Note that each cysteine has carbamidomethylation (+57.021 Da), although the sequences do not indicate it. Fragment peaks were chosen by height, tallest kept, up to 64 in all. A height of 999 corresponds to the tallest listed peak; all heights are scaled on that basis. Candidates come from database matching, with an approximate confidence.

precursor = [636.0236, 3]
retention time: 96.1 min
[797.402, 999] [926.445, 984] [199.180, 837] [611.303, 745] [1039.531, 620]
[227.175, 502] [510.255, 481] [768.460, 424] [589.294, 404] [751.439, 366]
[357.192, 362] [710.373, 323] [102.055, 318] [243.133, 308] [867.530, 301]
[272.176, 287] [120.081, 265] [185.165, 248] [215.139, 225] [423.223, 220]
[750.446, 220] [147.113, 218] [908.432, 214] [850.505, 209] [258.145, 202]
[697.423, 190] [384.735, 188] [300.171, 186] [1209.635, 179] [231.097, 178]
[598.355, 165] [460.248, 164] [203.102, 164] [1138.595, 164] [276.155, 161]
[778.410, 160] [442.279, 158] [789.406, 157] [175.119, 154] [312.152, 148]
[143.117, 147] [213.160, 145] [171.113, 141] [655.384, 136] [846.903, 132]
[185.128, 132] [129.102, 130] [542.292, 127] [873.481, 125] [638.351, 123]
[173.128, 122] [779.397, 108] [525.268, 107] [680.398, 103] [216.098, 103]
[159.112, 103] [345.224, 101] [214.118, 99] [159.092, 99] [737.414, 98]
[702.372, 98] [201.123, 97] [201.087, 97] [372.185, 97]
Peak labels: y(1) 147.113 | y(2) 276.155 | y(3) 423.223 | y(4) 510.255 | y(5) 611.303 | y(6) 710.373 | y(7) 797.402 | y(8) 926.445 | y(9) 1039.531 | y(10) 1138.595 | y(11) 1209.635 | b(2) 227.175 | b(6) 598.355 | b(7) 697.423 | b(8) 768.460 | b(9) 867.530 | y(1)-H2O 129.102 | y(2)-H2O 258.145 | y(7)-H2O 779.397 | y(8)-H2O 908.432 | b(7)-NH3 680.398 | b(8)-H2O 750.446 | b(8)-NH3 751.439 | b(9)-NH3 850.505 | a(2) 199.180 | VA-CO internal 143.117 | VA internal 171.113 | VT-CO internal 173.128 | IV-CO internal 185.165 | VT internal 201.123 | IV internal 213.160 | VN internal 214.118 | LE-CO internal 215.139 | NT internal 216.098 | LE internal 243.133 | VNTG internal 372.185 | imm E 102.055 | imm F 120.081
Putative peptide: LIVNTGVAVLESVTSFEK (secure)
Modified residues: none; Monoisotopic mass: 1905.0459 Da; Precursor mass error: +1.6 ppm; Share of listed intensity explained: 73%; Cleavages seen: 13 of 17; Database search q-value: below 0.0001; Protein match: Uncharacterized protein (AXG93_2931s1250, A0A176VX81); Residues: 279-296; Taxon: Marchantia polymorpha

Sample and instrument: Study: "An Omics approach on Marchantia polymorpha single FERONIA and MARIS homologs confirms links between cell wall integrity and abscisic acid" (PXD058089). The sample was taken from Marchantia polymorpha. The sample: run type: fraction series; material: thallus with rhizoids; pooled conditions: Tak-1, Tak-2, Mpfer-1, Mpmri-1; extract: strong cation exchange fractionation; fraction: SCX fraction 8. The enzyme used for digestion was trypsin. How were the spectra acquired? On Q Exactive Plus, using HCD.